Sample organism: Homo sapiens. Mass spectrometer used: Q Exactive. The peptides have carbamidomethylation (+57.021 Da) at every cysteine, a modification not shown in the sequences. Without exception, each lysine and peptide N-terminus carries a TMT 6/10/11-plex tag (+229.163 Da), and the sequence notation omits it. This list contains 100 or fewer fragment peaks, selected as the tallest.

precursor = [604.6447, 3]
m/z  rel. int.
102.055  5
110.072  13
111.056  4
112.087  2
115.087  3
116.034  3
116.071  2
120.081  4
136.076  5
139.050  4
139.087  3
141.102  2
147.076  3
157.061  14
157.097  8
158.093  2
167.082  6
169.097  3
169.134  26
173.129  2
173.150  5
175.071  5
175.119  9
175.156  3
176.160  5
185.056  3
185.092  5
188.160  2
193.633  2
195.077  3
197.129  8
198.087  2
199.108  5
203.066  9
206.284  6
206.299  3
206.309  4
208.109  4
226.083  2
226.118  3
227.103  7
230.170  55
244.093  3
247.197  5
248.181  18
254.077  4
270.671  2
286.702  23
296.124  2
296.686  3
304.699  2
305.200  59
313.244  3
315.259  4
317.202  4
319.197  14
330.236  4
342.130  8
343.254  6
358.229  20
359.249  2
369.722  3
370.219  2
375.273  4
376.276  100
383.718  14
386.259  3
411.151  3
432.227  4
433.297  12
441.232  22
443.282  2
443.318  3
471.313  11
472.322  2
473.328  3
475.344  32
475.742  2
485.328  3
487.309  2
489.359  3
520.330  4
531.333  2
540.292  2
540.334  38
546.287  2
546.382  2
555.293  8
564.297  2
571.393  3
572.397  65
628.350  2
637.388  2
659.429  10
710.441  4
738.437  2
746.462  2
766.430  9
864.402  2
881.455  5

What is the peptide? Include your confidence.
QLS(ph)PEDSSSPVK
Assignment confidence: 99%

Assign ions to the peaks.
y1 at 376.276, y2 at 475.344, y3 at 572.397, y3++ at 286.702, y4 at 659.429, y5 at 746.462, b1 at 358.229, b2 at 471.313, b5 at 864.402, y1-NH3 at 359.249, b3-H3PO4 at 540.334, b4-H3PO4 at 637.388, b5-H3PO4 at 766.430, b6-H3PO4 at 881.455, a1 at 330.236, a2 at 443.318, int. PED at 342.130, imm. E at 102.055, tag ion at 230.170, b2 isotope at 472.322

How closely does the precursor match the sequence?
theoretical_mz=604.6446; error=+0.2 ppm.